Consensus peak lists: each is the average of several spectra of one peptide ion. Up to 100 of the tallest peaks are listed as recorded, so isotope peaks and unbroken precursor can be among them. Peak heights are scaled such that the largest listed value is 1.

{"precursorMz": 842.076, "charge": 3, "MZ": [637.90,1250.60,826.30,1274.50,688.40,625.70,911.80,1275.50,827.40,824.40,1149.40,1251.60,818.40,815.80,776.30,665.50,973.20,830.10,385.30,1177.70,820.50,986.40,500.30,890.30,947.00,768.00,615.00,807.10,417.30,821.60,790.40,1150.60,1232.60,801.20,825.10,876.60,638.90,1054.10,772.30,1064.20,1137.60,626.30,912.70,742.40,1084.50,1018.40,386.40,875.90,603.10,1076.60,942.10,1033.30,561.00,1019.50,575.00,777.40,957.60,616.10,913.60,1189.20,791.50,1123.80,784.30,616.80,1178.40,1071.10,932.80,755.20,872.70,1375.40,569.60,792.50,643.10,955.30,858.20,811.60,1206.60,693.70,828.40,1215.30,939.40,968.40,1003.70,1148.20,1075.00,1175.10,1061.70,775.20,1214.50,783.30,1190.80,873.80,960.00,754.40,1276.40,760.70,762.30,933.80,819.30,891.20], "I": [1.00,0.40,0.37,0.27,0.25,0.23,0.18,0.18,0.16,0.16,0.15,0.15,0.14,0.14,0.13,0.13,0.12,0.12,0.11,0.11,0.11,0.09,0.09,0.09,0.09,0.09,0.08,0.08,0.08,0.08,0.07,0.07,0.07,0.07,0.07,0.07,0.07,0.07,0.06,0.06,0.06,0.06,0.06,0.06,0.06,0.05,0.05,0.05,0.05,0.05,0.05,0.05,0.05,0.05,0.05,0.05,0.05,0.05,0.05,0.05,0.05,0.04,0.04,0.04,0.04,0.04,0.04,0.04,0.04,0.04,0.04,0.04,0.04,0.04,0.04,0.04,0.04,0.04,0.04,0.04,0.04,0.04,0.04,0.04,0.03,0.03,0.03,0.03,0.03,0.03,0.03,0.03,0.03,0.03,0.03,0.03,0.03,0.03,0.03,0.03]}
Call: DEIIHPLPAYTPGFDGWDDPLR
Probability correct: 0.99
Mods: none | Share of listed intensity explained: 43% | Backbone bonds with an ion: 8 of 21 | Stretches of unproven order: D1-L7, P8-A9, G13-F14, D15-D18, P20-R22
Annotated peaks: y3 385.30 | y4 500.30 | y8 973.20 | y10 1177.70 | y11 1274.50 | y11^2 637.90 | y12^2 688.40 | b7 818.40 | b9 986.40 | b10 1149.40 | b11 1250.60 | b11^2 625.70 | b14^2 776.30 | b12-18^2 665.50 | b7 13C 819.30 | b10 13C 1150.60 | b11 13C 1251.60 | y11 13C 1275.50

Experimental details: The sample derives from Escherichia coli. Which fragmentation method? CID. Expect fragment mass errors of up to 0.5 m/z.